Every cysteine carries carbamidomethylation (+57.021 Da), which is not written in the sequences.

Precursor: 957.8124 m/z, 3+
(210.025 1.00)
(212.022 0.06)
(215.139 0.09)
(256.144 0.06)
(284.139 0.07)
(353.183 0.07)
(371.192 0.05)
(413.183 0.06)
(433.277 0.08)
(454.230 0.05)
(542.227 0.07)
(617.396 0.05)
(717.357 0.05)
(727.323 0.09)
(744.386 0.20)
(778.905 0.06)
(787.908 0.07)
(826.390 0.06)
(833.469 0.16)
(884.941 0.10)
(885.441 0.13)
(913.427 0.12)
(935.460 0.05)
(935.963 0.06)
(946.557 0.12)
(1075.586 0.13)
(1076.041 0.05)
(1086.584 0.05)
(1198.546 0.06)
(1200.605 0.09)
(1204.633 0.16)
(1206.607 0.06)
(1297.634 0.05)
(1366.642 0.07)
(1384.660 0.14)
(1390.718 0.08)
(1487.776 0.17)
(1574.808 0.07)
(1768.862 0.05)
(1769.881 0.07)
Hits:
1) ELQTPAKEN(deam)GEVSPWEELSEALSAKK (75%)
Explained peaks: y4 (433.277), y6 (617.396), y8 (833.469), y9 (946.557), y10 (1075.586), y11 (1204.633), y12 (1390.718), y13 (1487.776), y13++ (744.386), y14 (1574.808), y14++ (787.908), y22++ (1200.605), b3 (371.192), b11 (1198.546), b12 (1297.634), b13 (1384.660), y14-H2O++ (778.905), b3-H2O (353.183), b4-H2O (454.230), b13-H2O (1366.642), a2 (215.139), int(PW-CO) (256.144), int(PW) (284.139), int(PWE) (413.183), int(PWEE) (542.227)

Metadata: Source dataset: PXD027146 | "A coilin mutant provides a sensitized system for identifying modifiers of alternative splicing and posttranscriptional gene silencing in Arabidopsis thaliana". The sample was prepared from Arabidopsis thaliana. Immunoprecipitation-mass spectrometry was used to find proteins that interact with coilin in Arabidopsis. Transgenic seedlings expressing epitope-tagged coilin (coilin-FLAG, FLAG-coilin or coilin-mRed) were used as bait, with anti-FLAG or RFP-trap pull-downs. Sample conditions: strain: Col-0; material: seedlings; time: 2 weeks old. Proteins were proteolysed with trypsin. Mass spectrometer Q Exactive, fragmentation HCD.